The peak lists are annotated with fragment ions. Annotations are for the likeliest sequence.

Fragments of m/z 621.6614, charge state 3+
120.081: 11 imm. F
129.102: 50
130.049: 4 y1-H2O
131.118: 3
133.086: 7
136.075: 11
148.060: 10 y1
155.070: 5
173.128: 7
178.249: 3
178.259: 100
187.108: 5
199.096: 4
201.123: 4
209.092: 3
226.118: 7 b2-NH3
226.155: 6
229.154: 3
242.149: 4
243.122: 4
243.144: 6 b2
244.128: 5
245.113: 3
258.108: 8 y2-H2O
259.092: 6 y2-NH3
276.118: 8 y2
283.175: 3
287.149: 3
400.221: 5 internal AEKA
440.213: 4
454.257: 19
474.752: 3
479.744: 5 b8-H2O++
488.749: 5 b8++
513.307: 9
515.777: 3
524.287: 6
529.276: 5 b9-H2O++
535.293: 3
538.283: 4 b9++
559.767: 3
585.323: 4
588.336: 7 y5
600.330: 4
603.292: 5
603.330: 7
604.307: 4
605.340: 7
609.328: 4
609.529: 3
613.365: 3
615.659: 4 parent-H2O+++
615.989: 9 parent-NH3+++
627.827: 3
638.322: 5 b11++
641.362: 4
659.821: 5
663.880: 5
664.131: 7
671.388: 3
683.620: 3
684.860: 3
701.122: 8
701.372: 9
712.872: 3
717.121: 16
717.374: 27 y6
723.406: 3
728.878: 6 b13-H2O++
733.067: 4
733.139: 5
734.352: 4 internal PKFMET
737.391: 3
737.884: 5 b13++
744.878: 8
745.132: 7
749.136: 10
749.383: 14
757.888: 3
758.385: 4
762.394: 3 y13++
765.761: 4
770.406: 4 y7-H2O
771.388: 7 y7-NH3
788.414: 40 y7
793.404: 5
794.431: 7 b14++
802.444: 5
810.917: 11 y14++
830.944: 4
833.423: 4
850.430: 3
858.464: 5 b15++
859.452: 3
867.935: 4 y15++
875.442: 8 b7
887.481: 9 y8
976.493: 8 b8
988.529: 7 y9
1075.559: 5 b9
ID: KNPKFMETVAEKALQE
Match confidence: 99%
Mods: none
Calculated mass: 1861.9608 Da
Explained intensity: 36%
Cleavages seen: 11 of 15
Measured neutral mass: 1861.962 Da

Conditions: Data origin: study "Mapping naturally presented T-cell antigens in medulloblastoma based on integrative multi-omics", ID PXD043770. Biological source: Homo sapiens. Sample details: material: brain tumor tissue; clinical group: medulloblastoma; extract: HLA class II immunoprecipitation (Tü39 and L243). Enzyme field: none; sample not digested. The fragmentation method was HCD, and the measurements were made on Orbitrap Fusion Lumos.